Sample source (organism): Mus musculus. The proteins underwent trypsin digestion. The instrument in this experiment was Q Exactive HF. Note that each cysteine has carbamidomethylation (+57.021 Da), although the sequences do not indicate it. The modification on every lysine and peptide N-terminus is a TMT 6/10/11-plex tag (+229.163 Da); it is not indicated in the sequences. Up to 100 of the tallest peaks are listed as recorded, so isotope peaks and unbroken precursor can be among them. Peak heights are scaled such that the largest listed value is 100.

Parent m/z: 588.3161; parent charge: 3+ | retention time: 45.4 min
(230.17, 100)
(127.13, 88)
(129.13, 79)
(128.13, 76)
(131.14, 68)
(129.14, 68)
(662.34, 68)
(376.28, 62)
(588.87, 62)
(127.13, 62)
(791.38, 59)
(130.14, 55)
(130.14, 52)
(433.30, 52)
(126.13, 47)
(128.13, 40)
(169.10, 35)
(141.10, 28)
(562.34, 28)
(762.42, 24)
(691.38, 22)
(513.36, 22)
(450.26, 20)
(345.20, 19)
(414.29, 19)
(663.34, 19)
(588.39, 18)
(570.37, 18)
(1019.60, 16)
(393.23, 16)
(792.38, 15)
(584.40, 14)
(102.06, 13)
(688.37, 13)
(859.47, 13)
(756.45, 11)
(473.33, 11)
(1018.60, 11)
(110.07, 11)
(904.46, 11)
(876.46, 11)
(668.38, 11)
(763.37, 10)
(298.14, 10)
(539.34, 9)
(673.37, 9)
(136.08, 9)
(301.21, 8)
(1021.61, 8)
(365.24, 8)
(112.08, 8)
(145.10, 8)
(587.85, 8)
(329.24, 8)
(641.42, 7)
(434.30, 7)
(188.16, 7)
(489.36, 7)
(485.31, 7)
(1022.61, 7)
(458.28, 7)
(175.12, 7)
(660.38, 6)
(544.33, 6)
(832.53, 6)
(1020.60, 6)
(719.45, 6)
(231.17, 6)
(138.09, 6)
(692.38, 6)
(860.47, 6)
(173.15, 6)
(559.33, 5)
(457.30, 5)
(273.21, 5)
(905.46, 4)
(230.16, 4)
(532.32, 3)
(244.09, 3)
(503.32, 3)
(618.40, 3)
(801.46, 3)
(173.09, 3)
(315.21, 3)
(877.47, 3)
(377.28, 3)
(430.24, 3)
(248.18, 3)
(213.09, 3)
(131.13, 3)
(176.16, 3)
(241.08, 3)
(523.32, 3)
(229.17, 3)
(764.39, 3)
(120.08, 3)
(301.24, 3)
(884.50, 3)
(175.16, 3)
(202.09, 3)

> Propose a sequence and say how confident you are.
YGPN[+0.9840]ELPAEEGK, probability 98%

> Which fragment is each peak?
mz,ion
102.06,imm. E
126.13,reporter
127.13,reporter
127.13,reporter
128.13,reporter
128.13,reporter
129.13,reporter
129.14,reporter
130.14,reporter
130.14,reporter
131.13,reporter
131.14,reporter
136.08,imm. Y
230.17,intact tag
231.17,intact tag M+1
298.14,PAE internal
365.24,a(1)
376.28,y(1)
377.28,y(1) M+1
393.23,b(1)
430.24,y(6) 2+
433.30,y(2)
434.30,y(2) M+1
450.26,b(2)
544.33,y(3)-H2O
562.34,y(3)
662.34,b(4)
663.34,b(4) M+1
673.37,y(4)-H2O
691.38,y(4)
692.38,y(4) M+1
762.42,y(5)
791.38,b(5)
792.38,b(5) M+1
859.47,y(6)
860.47,y(6) M+1
876.46,a(6)
877.47,a(6) M+1
904.46,b(6)